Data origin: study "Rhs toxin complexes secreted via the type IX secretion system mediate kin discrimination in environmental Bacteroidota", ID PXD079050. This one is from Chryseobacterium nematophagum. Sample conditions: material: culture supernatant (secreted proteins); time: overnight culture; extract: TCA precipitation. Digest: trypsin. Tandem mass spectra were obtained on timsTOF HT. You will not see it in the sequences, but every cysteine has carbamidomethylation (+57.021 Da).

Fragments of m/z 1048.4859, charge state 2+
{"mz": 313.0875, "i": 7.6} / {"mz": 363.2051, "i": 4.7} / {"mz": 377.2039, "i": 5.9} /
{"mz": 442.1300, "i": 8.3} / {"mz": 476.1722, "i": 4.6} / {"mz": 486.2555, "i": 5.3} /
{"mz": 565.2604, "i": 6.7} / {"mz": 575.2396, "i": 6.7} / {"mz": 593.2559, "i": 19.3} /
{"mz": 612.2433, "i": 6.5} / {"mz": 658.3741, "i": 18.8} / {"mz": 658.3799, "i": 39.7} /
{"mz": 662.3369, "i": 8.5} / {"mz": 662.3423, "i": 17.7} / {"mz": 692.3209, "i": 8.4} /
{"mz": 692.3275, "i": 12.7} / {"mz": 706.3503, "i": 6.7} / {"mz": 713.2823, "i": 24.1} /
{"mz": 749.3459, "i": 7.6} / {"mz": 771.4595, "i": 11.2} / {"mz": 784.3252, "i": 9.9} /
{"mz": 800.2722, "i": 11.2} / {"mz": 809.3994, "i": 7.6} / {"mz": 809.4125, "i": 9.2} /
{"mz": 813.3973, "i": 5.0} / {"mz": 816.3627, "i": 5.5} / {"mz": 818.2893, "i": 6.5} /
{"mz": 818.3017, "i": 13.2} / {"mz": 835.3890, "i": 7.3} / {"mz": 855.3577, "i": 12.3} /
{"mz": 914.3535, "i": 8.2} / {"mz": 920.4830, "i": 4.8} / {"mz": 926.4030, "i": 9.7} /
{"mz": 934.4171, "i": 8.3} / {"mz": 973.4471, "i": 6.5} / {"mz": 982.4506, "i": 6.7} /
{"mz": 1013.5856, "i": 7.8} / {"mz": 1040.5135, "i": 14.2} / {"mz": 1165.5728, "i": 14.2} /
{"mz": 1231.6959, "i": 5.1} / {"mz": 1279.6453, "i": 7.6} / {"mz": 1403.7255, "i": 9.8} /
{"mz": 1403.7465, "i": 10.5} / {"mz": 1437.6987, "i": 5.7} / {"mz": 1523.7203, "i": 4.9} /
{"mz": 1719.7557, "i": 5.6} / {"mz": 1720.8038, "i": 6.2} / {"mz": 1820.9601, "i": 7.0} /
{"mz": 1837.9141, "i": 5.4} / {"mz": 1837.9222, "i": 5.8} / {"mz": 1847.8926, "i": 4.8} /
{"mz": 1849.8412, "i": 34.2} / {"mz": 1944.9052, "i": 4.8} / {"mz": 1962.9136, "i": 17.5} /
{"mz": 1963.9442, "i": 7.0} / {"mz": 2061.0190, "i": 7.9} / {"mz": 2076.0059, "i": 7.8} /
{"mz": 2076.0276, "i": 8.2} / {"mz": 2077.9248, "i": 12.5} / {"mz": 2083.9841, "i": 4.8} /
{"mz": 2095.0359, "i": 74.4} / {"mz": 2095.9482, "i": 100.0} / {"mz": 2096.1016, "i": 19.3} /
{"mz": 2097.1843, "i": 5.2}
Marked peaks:
662.3369,y6
809.3994,y7 +F
1165.5728,y10 +QDL
818.3017,b7
1720.8038,b15
1849.8412,b16 +E
1962.9136,b17 +L
914.3535,b8-NH3
816.3627,b14-H2O^2
1944.9052,b17-H2O
973.4471,b17-NH3^2
2095.9482,p
Candidate: ACEDDNLIQDLFSKAELD (prob. 0.90)
Molecular formula: C88H138N22O35S | Cleavages seen: 7 of 17 | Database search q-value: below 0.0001 | Protein: Immunity protein 51 (D1631_14970, A0A3M7L7Z2) | Location: 99-116 | Residues whose order the peaks leave open: A1-L7, Q9-L11, S13-A15
Probably co-isolated: SADYGVVGDAFQIIPALTEK, charge 2, m/z 1047.55; its peaks: y3 377.2039, b6 593.2559, y6 658.3799, b7 692.3275, b8 749.3459, y7 771.4595